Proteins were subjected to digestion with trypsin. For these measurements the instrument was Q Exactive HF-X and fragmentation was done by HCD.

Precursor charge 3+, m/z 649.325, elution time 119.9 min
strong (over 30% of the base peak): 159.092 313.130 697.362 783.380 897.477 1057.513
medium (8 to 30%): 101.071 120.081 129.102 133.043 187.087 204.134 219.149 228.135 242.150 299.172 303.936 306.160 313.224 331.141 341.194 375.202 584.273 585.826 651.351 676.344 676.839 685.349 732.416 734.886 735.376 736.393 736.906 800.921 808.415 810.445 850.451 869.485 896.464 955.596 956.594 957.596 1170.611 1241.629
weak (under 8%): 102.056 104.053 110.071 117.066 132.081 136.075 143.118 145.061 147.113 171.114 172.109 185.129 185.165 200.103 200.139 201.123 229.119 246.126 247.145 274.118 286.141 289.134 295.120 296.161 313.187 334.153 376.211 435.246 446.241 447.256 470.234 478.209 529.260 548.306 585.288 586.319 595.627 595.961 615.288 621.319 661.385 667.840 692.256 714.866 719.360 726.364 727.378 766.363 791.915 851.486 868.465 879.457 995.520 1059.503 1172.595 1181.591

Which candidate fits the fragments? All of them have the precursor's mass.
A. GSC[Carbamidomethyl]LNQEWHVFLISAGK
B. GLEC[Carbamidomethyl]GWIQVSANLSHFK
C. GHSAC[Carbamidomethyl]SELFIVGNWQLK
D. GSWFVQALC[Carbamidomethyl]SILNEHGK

D; GSWFVQALC[Carbamidomethyl]SILNEHGK.

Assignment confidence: 0.99
Peak labels:
  101.071 Q immonium
  102.056 E immonium
  110.071 H immonium
  117.066 a2+
  120.081 F immonium
  129.102 y1-H2O+
  133.043 C(cam) immonium
  145.061 b2+
  147.113 y1+
  159.092 W immonium
  172.109 QA-CO internal
  185.129 AL internal
  200.103 QA internal
  200.139 VQ-CO internal
  201.123 SI internal
  204.134 y2+
  219.149 FV-CO internal
  228.135 VQ internal
  246.126 SW-CO internal
  247.145 FV internal
  274.118 SW internal
  299.172 VQA internal
  306.160 WF-CO internal
  313.130 b3-H2O+
  313.187 QAL internal
  331.141 b3+
  334.153 WF internal
  341.194 y3+
  375.202 FVQ internal
  446.241 FVQA internal
  470.234 y4+
  478.209 b4+
  529.260 y9++
  584.273 y5+
  621.319 y11++
  676.344 y12-H2O++
  676.839 y12-NH3++
  685.349 y12++
  697.362 y6+
  726.364 y13-NH3++
  734.886 y13++
  808.415 y14++
  810.445 y7+
  879.457 y8-H2O+
  897.477 y8+
  1057.513 y9+
  1241.629 y11+
Probable co-eluting peptide: VIHDNFGIVEGLMTTVHAITATQK [z=4] - y4+ 447.256, y5+ 548.306, y6+ 661.385, b7+ 783.380, y8+ 869.485, b8+ 896.464, b11+ 1181.591